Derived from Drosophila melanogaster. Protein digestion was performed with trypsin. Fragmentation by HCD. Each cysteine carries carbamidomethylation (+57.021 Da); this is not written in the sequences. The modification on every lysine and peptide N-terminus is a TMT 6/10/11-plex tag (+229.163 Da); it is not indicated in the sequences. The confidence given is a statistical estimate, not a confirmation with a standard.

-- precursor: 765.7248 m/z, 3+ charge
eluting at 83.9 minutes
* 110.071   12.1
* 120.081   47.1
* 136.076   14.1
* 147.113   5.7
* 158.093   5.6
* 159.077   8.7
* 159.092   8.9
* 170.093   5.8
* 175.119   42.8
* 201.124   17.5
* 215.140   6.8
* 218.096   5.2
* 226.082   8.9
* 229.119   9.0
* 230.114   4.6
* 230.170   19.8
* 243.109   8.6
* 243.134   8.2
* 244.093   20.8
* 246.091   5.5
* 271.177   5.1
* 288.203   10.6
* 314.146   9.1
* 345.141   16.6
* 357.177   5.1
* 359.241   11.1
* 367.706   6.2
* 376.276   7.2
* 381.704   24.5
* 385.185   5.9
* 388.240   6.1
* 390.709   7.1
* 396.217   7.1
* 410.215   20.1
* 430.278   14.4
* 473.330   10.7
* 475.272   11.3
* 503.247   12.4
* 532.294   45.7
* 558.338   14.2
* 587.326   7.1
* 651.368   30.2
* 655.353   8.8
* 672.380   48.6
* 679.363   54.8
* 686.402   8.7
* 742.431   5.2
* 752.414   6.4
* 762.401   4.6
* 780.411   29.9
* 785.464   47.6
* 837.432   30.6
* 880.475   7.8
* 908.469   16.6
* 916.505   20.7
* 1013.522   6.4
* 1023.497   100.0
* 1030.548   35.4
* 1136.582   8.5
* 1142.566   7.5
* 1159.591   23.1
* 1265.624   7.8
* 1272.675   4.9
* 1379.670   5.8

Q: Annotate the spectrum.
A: imm(F) 120.081; y1-NH3 158.093; TG internal 159.077; y1 175.119; DL-CO internal 201.124; LE-CO internal 215.140; NM-CO internal 218.096; EN-H2O internal 226.082; DL internal 229.119; TGA internal 230.114; cleaved tag 230.170; NQ internal 243.109; LE internal 243.134; EN internal 244.093; NM internal 246.091; y2-NH3 271.177; y2 288.203; NQA internal 314.146; TGAD internal 345.141; LEN internal 357.177; y3 359.241; NQAA internal 385.185; b2 388.240; y4 430.278; b3 475.272; b4 532.294; y5 558.338; a5 651.368; y6-NH3 655.353; y6 672.380; b5 679.363; a6 752.414; b6-H2O 762.401; b6 780.411; y7 785.464; b7 837.432; a8 880.475; b8 908.469; y8 916.505; y9-NH3 1013.522; b9 1023.497; y9 1030.548; b10 1136.582; y10-NH3 1142.566; y10 1159.591; b11 1265.624; y11 1272.675; b12 1379.670

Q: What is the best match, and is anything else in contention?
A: GTSGFTGADLENMINQAALR
Match confidence: 99%
Close rivals: none

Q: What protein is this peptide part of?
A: ATP-dependent zinc metalloprotease YME1L (YME1L, F3YDF1), residues 501 to 520.